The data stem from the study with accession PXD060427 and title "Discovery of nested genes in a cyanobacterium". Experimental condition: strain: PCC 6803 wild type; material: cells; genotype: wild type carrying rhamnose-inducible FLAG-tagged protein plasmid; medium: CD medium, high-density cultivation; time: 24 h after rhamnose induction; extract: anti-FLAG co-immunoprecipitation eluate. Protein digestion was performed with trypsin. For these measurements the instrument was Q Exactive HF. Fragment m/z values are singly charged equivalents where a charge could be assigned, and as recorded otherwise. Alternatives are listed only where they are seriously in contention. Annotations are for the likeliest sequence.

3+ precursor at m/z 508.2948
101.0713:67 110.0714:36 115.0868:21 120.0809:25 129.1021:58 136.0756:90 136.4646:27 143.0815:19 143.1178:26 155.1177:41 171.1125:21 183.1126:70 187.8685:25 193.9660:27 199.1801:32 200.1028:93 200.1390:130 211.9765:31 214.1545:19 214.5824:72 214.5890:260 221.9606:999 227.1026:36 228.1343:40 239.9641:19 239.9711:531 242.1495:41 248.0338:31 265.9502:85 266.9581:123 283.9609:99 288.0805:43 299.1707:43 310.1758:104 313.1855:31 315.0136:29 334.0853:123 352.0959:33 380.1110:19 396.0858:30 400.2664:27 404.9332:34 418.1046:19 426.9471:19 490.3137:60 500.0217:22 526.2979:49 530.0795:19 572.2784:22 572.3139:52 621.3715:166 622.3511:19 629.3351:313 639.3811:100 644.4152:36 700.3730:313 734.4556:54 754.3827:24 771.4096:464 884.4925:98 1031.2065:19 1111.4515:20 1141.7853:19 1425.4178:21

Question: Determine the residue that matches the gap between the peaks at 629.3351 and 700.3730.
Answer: The observed gap, 71.0379, agrees with the residue mass of alanine (A), 71.0371.

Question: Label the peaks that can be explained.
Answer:
  400.2664 y3 +RPK
  572.3139 y5 +GD
  629.3351 y6 +G
  700.3730 y7 +A
  771.4096 y8 +A
  884.4925 y9 +I
  228.1343 b2 +QV
  526.2979 b5 +VAQ
  639.3811 b6 +L
  129.1021 y1-H2O
  754.3827 y8-NH3
  310.1758 b3-NH3
  621.3715 b6-H2O
  622.3511 b6-NH3
  734.4556 b7-H2O
  101.0713 a1
  200.1390 a2
  200.1028 int(AAG)
  299.1707 int(VAQ)
  313.1855 int(AQL)

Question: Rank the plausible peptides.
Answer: QVVAQLIAAGGDRPK (99%)

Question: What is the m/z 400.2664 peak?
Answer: The ion at m/z 400.2664 is y3, corresponding to the last 3 residues (RPK), charge 1+.

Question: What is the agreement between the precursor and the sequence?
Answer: The theoretical m/z is 508.2949, which gives an error of -0.1 ppm.

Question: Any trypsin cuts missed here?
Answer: Zero.